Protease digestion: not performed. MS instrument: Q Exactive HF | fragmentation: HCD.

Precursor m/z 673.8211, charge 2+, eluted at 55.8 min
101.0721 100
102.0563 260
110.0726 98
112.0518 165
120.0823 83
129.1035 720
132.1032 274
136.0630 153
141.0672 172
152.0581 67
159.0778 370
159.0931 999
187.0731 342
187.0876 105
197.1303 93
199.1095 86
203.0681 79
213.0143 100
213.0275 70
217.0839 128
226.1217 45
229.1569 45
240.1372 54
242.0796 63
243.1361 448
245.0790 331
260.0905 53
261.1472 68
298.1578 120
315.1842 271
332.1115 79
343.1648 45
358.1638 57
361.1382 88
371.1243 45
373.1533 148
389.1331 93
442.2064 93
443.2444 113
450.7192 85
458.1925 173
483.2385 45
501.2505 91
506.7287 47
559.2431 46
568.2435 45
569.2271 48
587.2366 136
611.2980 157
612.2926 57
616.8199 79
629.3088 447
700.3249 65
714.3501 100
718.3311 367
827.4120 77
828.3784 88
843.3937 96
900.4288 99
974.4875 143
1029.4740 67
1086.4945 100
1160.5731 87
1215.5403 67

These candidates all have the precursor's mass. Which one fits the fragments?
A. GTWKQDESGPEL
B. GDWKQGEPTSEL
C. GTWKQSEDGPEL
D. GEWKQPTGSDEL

Selected: D, GEWKQPTGSDEL. Number of matched b and y ions: 5 for A, 4 for B, 5 for C and 12 for D.

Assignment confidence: confident, 99%
Peak assignments: imm. Q (101.0721), imm. E (102.0563), y1 (132.1032), a2 (159.0778), imm. W (159.0931), b2 (187.0731), int(PT) (199.1095), int(SD) (203.0681), int(DE-CO) (217.0839), int(QP) (226.1217), int(GSD-H2O) (242.0796), y2-H2O (243.1361), int(DE) (245.0790), int(GSD) (260.0905), y2 (261.1472), int(WK) (315.1842), int(SDE) (332.1115), int(PTGS) (343.1648), y3-H2O (358.1638), int(TGSD) (361.1382), b3 (373.1533), int(GSDE) (389.1331), int(WKQ) (443.2444), int(PTGSD) (458.1925), b4-H2O (483.2385), b4 (501.2505), int(PTGSDE) (587.2366), b5-H2O (611.2980), b5-H2O M+1 (612.2926), b5 (629.3088), y7-H2O (700.3249), y7 (718.3311), b7 (827.4120), y8-H2O (828.3784), y9 (974.4875), b10 (1086.4945), y10 (1160.5731), b11 (1215.5403)